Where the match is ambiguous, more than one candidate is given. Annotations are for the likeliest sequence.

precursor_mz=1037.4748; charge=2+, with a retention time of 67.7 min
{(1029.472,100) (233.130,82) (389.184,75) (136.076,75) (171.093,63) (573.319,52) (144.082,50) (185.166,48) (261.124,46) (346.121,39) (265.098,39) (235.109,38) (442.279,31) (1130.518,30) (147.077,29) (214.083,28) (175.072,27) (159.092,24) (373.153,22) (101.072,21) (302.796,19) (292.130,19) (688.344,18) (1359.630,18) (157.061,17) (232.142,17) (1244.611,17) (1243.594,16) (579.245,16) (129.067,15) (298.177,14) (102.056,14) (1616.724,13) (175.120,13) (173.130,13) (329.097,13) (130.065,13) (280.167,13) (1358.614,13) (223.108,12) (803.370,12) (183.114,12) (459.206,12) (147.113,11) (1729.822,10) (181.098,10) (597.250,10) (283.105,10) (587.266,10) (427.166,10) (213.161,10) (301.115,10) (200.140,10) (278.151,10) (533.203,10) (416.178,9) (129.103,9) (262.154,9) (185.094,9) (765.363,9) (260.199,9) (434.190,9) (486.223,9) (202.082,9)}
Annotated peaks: 102.056 immonium E, 159.092 immonium W, 175.120 y1, 232.142 y2, 346.121 b2, 442.279 y4, 459.206 b3, 573.319 y5, 587.266 b5, 688.344 y6, 803.370 y7, 1029.472 y9, 1130.518 y10, 1243.594 y11, 1358.614 y12
Candidates, best first: {"(fo)-WMLGAEDLTPEDDMPIGR": "85%"}
Modified residues: formylation on the N-terminus
Calculated mass: 2072.9183 Da
Mass error: +8.1 ppm
Share of listed intensity explained: 28%
Precursor neutral mass: 2072.935 Da

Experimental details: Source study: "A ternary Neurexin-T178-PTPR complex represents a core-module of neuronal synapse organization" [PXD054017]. Species in the dataset: Mus musculus and Rattus norvegicus. The proteins had been digested by trypsin. Fragmentation technique: HCD.